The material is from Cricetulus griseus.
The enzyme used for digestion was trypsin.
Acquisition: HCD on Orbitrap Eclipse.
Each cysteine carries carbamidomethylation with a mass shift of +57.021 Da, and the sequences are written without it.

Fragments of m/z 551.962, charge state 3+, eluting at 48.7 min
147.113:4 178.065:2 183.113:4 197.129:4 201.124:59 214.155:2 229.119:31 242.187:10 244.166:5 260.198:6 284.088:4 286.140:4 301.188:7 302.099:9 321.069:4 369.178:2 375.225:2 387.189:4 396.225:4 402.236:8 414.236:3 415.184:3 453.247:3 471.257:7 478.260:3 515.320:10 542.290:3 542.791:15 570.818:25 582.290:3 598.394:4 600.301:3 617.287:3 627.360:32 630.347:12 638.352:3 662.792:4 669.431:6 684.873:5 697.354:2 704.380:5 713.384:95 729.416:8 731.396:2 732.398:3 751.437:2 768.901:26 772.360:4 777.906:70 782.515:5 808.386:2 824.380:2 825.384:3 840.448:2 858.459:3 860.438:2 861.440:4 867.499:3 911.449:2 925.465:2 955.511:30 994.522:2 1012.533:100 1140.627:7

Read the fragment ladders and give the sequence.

Precursor neutral mass is 1652.864 Da (m/z 551.962, charge state 3+).

Here is the y series, read from the C-terminus and starting from water plus a proton (19.018):
y1 147.113: +128.095 = K
y2 244.166: +97.053 = P
y3 301.188: +57.022 = G
y4 402.236: +101.048 = T
y5 515.320: +113.084 = L/I
y6 630.347: +115.027 = D
y7 729.416: +99.069 = V
y8 858.459: +129.043 = E
y9 955.511: +97.052 = P
y10 1012.533: +57.022 = G
y11 1140.627: +128.094 = K
Spacing between the final y ion and MH+: 513.24 = a gap, left open

b series | from N-terminus | start H+ (1.007):
b2 229.119: +228.112 = a gap that fits D + L/I, or E + V, or M + P (order open)
b3 286.140: +57.021 = G
b 925.465: +639.325 = a gap, left open

Joining the ladders at b 286.140 and y 1140.627: 228.11 = a gap that fits D + L/I, or E + V, or M + P (order open)

Partial sequence: (228.112 Da)G(228.11 Da)KGPEVDLTGPK. L = Leu or Ile.

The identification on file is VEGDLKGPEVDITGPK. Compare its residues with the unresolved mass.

- VE: calculated 228.111, observed 228.112
- DL: calculated 228.111, observed 228.11
The peptide's calculated mass is 1652.862 Da.

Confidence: 99%
Identified fragments: 147.113: y1; 201.124: a2; 229.119: b2; 242.187: internal LK; 244.166: y2; 284.088: internal EGD-H2O; 286.140: b3; 301.188: y3; 302.099: internal EGD; 387.189: internal DITG; 402.236: y4; 414.236: internal GDLK; 415.184: internal EGDL; 478.260: y9^2; 515.320: y5; 570.818: y11^2; 627.360: y12^2; 630.347: y6; 684.873: y13^2; 697.354: b14-NH3^2; 704.380: y14-H2O^2; 713.384: y14^2; 729.416: y7; 768.901: y15-H2O^2; 777.906: y15^2; 840.448: y8-H2O; 858.459: y8; 925.465: b9; 955.511: y9; 994.522: y10-H2O; 1012.533: y10; 1140.627: y11